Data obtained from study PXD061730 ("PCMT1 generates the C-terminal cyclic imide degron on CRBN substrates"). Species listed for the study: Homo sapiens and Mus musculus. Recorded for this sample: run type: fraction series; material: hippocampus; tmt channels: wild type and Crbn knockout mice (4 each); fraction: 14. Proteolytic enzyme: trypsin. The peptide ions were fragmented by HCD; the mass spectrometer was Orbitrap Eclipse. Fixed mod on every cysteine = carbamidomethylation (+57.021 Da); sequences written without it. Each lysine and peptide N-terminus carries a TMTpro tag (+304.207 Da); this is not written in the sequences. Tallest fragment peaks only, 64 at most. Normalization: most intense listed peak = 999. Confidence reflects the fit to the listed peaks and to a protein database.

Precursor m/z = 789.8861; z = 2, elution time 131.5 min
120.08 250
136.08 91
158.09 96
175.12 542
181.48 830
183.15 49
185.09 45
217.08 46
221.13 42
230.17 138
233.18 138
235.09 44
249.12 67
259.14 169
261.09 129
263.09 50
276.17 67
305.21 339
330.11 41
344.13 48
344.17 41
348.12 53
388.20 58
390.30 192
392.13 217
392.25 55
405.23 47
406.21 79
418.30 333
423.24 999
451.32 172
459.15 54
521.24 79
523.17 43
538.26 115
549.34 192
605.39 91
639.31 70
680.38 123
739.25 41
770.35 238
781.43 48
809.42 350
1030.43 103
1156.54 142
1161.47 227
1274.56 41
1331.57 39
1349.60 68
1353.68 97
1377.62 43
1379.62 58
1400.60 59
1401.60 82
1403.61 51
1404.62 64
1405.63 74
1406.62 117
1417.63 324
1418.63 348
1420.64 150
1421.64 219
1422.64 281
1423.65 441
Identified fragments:
m/z 120.08: imm F
m/z 158.09: y1-17
m/z 175.12: y1
m/z 217.08: internal TD
m/z 221.13: internal FT-28
m/z 235.09: internal MM-28
m/z 249.12: internal FT
m/z 259.14: y2-17
m/z 261.09: internal ME
m/z 263.09: internal MM
m/z 276.17: y2
m/z 305.21: intact tag
m/z 330.11: internal MTD-18
m/z 348.12: internal MTD
m/z 390.30: a1
m/z 392.13: internal MME
m/z 405.23: y3-18
m/z 406.21: y3-17
m/z 418.30: b1
m/z 423.24: y3
m/z 521.24: y4-17
m/z 523.17: internal MMEM
m/z 538.26: y4
m/z 549.34: b2
m/z 639.31: y5
m/z 680.38: b3
m/z 770.35: y6
m/z 781.43: a4
m/z 809.42: b4
m/z 1030.43: y8
m/z 1156.54: b7
m/z 1161.47: y9
Plausible peptides:
* IMMEMTDFTR (0.99)
Elemental formula: C61[13C]7H112N14[15N]2O20S3
Calculated monoisotopic mass: 1577.7576 Da
Error: -0.0 ppm
Matched intensity: 56%
Bond coverage: 9 of 9
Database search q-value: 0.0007
Precursor neutral mass: 1577.758 Da
Order not shown by the fragments: none